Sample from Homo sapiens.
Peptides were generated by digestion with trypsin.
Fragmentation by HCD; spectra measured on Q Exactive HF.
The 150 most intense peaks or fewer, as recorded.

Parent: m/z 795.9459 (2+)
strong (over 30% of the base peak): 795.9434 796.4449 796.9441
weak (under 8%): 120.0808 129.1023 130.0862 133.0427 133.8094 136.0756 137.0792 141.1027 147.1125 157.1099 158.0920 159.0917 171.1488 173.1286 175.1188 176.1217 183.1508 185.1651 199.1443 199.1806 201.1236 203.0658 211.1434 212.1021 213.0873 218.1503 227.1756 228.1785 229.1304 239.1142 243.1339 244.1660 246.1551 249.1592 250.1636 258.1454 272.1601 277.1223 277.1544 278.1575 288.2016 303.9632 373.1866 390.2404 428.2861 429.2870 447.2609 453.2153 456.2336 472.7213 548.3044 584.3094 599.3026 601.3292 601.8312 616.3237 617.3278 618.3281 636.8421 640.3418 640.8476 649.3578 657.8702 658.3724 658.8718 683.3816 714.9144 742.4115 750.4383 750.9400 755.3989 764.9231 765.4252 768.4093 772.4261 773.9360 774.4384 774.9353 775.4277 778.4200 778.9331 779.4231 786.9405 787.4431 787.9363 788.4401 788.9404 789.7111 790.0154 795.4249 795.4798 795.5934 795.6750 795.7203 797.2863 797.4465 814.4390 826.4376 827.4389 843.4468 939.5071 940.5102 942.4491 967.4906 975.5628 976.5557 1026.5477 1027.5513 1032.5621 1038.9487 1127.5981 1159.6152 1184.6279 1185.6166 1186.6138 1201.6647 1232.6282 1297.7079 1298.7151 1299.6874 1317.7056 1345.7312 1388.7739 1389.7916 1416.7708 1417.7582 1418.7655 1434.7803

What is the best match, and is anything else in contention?
YLLGTSLARPC(cam)IAR
Chance of being right: 0.99
Could also be: none close

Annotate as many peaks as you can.
133.0427 = imm C(cam), 136.0756 = imm Y, 137.0792 = imm Y+i, 157.1099 = y(1)-18, 158.0920 = y(1)-17, 173.1286 = internal-SL-28, 175.1188 = y(1), 176.1217 = y(1)+i, 199.1806 = internal-LL-28, 201.1236 = internal-SL, 227.1756 = internal-LL, 229.1304 = y(2)-17, 246.1551 = y(2), 249.1592 = a(2), 250.1636 = a(2)+i, 272.1601 = internal-LGT, 277.1544 = b(2), 278.1575 = b(2)+i, 390.2404 = b(3), 447.2609 = b(4), 548.3044 = b(5), 599.3026 = y(5)-17, 601.3292 = y(11)^2, 601.8312 = y(11)^2+i, 616.3237 = y(5), 617.3278 = y(5)+i, 618.3281 = y(5)+2i, 649.3578 = y(12)-17^2, 657.8702 = y(12)^2, 658.3724 = y(12)^2+i, 658.8718 = y(12)^2+2i, 755.3989 = y(6)-17, 772.4261 = y(6), 786.9405 = precursor-18^2, 787.4431 = precursor-18^2+i, 795.9434 = precursor^2, 796.4449 = precursor^2+i, 796.9441 = precursor^2+2i, 797.4465 = precursor^2+3i, 826.4376 = y(7)-17, 827.4389 = y(7)-17+i, 975.5628 = b(9), 1026.5477 = y(9)-17, 1027.5513 = y(9)-17+i, 1127.5981 = y(10)-17, 1184.6279 = y(11)-17, 1297.7079 = y(12)-17, 1298.7151 = y(12)-17+i, 1345.7312 = b(12), 1388.7739 = a(13), 1416.7708 = b(13)

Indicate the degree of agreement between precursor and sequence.
Error in ppm: +3.8 (calculated m/z 795.9429).

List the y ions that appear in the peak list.
y1, y2, y5, y6, y11 and y12.